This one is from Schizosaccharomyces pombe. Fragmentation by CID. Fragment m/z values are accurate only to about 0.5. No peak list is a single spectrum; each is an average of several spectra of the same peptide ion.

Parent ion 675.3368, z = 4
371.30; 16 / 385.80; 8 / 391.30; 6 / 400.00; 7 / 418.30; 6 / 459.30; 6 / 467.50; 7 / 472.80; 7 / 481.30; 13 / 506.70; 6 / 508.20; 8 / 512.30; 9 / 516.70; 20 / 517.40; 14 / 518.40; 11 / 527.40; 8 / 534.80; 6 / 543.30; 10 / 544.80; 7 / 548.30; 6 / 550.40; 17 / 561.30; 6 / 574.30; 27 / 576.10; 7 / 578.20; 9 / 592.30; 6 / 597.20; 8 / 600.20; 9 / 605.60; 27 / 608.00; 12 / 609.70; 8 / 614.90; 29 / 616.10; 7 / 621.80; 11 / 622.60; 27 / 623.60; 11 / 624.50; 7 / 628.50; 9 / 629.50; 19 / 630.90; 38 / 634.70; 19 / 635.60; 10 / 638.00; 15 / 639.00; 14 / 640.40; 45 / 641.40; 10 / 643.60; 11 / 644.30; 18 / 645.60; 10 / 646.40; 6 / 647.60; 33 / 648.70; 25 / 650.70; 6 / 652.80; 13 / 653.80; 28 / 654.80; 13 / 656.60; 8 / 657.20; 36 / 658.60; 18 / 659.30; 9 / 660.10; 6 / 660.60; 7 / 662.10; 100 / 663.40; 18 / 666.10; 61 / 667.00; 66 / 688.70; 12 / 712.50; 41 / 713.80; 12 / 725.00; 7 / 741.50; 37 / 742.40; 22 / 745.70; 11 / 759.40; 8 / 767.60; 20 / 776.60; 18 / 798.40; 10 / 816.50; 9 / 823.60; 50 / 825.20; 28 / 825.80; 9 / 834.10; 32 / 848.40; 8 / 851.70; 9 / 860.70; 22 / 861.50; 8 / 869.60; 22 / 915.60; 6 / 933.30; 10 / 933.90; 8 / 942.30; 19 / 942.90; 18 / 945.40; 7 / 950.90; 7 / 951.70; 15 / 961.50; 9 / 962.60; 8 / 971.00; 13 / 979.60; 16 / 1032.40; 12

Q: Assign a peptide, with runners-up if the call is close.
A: VSHSNC(+57.02)LYADQTLRPSQPPSEALK
Confidence: 0.99

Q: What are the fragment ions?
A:
481.30: b(8)(2+)
644.30: y(6)
662.10: y(12)(2+)
688.70: b(12)(2+)
712.50: y(13)(2+)
741.50: y(7)
742.40: y(7) isotope
776.60: y(14)(2+)
798.40: b(7)
823.60: b(14)(2+)
834.10: y(15)(2+)
869.60: y(8) or y(16)(2+)
915.60: b(16)(2+)
961.50: b(8)
979.60: b(17)(2+)
1032.40: b(9)

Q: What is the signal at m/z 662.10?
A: At m/z 662.10 the ion is y(12)(2+), which denotes the last 12 residues (LRPSQPPSEALK), charge 2+.

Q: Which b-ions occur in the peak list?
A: b7, b8, b9, b12, b14, b16 and b17.

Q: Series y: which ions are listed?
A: y6, y7, y12, y13, y14 and y15.